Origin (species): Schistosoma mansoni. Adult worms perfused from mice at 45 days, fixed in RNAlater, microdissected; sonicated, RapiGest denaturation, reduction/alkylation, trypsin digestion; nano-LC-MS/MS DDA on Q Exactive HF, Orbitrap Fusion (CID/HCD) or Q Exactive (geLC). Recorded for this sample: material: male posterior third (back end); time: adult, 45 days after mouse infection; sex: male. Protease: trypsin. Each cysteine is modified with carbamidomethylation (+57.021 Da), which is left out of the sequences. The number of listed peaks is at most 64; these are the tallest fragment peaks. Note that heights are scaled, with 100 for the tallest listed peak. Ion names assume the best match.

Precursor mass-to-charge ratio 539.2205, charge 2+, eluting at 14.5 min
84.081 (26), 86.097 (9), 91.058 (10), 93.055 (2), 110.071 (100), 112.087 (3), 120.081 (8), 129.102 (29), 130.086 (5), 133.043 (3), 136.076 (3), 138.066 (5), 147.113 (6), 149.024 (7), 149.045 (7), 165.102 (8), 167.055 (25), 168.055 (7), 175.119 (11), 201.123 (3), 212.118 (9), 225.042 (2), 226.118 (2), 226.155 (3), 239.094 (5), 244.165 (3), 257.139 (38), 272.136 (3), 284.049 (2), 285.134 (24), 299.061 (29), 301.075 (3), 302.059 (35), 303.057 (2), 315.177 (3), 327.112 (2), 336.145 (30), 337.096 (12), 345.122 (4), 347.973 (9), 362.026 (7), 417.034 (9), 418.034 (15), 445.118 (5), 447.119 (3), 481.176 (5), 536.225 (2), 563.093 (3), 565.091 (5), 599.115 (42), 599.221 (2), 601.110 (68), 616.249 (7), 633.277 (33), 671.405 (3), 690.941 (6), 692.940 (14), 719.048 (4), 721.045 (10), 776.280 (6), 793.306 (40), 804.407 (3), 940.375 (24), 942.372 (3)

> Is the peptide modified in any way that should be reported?
No modifications to list.

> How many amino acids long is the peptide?
Residues: 8.

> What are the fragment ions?
y1 (175.119), y4 (536.225), y5 (633.277), y6 (793.306), y7 (940.375), b2 (285.134), y2-NH3 (272.136), y5-NH3 (616.249), y6-NH3 (776.280), a2 (257.139), internal-CPS-H2O (327.112), internal-CPS (345.122), imm H (110.071), imm R-NH3 (112.087), imm F (120.081), imm C(cam) (133.043)

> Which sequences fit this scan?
{"HFCPSCNR": 0.99}

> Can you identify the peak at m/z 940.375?
mz=940.375; ion=y7; description=the last 7 residues (FCPSCNR), charge 1+

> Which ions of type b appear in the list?
b2.

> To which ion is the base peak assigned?
m/z 110.071, ion imm H, the immonium ion of histidine.